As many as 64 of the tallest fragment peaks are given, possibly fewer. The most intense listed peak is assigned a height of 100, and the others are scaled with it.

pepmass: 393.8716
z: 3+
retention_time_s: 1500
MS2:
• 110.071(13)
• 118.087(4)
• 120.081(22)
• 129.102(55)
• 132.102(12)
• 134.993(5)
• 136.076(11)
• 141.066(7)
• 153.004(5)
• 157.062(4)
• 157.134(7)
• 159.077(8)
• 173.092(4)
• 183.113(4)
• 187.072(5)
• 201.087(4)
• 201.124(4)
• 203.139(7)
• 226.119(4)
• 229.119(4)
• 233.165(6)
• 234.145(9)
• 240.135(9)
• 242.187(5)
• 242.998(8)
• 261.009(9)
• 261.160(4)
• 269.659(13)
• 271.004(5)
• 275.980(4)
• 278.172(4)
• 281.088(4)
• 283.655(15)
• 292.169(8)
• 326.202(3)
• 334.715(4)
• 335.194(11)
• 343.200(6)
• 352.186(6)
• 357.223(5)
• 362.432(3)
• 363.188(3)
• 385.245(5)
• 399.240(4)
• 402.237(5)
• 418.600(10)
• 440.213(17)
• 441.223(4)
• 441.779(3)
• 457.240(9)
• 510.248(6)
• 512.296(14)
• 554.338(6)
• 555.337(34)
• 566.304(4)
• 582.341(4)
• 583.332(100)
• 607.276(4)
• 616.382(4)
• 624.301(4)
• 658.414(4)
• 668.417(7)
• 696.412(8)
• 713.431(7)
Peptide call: KDVNVNFEKS
Conf.: confident
Chemical formula: C51H82N14O18
Calculated mass: 1178.5932 Da
Share of listed intensity explained: 15%
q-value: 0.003
Source protein: Prostaglandin E synthase 3 (PTGES3, Q15185)
Protein positions: 25-34
Protein's organism: Homo sapiens
Neutral mass: 1178.593 Da
Explained peaks:
imm(F): 120.081
b4-NH3+: 440.213
b4+: 457.240
y2+: 234.145
b3+: 343.200
y4+: 510.248
y3-H2O++: 173.092
y5+: 624.301
y5-NH3+: 607.276
b4++: 229.119
b2-H2O+: 226.119
y3+: 363.188

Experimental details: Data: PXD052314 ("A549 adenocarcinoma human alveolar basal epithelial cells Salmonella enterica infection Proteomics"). Species in the dataset: Escherichia coli and Homo sapiens. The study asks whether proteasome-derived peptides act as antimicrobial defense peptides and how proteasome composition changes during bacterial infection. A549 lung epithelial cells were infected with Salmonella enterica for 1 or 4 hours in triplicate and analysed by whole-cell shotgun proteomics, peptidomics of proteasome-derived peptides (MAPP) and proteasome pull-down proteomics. Sample details: strain: A549; material: cells. Proteolytic digestion was not part of the sample preparation. The peptide ions were fragmented by HCD; the mass spectrometer was Orbitrap Exploris 480.